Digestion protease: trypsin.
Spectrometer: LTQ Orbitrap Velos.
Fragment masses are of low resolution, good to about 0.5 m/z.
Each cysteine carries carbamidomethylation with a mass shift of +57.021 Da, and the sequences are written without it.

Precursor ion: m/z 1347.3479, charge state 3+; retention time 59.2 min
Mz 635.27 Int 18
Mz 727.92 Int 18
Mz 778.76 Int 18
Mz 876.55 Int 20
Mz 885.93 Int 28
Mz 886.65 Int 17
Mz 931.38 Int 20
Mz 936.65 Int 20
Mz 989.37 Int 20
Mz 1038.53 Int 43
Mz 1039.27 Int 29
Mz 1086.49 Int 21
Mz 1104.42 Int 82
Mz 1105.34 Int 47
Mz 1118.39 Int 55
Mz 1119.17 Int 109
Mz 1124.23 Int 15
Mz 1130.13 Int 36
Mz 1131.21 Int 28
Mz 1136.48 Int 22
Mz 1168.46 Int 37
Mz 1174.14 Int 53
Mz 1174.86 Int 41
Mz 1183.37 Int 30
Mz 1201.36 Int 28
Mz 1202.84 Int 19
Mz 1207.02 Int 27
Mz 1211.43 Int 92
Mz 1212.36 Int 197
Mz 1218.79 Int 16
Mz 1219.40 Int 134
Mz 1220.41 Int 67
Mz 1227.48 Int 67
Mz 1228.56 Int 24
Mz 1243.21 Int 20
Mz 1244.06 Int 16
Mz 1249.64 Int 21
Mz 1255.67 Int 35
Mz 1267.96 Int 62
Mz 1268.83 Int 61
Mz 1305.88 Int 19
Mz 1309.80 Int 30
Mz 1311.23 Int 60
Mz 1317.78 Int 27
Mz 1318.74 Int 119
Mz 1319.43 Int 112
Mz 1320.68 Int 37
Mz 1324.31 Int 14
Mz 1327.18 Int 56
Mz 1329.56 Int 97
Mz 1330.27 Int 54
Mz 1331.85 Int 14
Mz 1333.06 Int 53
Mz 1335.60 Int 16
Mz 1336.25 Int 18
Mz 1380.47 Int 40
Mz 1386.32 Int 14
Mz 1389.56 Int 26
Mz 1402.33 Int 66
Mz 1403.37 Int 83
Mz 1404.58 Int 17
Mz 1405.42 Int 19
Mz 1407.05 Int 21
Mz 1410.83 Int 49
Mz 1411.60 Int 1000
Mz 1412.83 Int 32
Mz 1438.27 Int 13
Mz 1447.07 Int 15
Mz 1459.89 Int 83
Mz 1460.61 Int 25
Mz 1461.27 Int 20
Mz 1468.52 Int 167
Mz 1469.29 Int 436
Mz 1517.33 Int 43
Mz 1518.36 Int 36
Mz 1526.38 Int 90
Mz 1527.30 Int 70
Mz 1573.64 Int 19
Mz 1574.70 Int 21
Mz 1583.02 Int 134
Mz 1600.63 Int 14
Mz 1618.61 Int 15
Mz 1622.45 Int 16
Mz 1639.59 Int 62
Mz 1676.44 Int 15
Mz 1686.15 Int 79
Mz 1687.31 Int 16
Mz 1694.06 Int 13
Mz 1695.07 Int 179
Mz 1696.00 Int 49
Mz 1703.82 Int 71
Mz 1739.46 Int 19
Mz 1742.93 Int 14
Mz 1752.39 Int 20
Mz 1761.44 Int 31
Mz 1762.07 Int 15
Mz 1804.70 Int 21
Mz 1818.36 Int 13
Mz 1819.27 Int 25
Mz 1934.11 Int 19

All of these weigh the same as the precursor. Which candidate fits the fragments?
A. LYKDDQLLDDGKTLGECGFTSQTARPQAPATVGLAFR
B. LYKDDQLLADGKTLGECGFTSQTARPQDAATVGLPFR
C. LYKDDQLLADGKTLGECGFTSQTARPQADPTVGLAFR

Candidate A, LYKDDQLLDDGKTLGECGFTSQTARPQAPATVGLAFR. Matched b and y fragment ions: 31 for A, 14 for B and 13 for C.

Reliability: 99%
Annotated peaks: 885.93: y17²⁺ | 931.38: y9 | 936.65: y18²⁺ | 1038.53: y20²⁺ | 1086.49: b9-H2O | 1104.42: b9 | 1105.34: b9 iso1 | 1118.39: y21²⁺ | 1201.36: b10-H2O | 1211.43: y23²⁺ | 1212.36: y34³⁺ | 1219.40: b10 | 1220.41: b10 iso1 | 1227.48: y12 | 1228.56: y12 iso1 | 1243.21: b22²⁺ | 1267.96: y24²⁺ | 1318.74: y25²⁺ | 1329.56: b24²⁺ | 1407.05: b25²⁺ | 1411.60: y27²⁺ | 1459.89: y28-H2O²⁺ | 1468.52: y28²⁺ | 1526.38: y29²⁺ | 1583.02: y30²⁺ | 1804.70: b16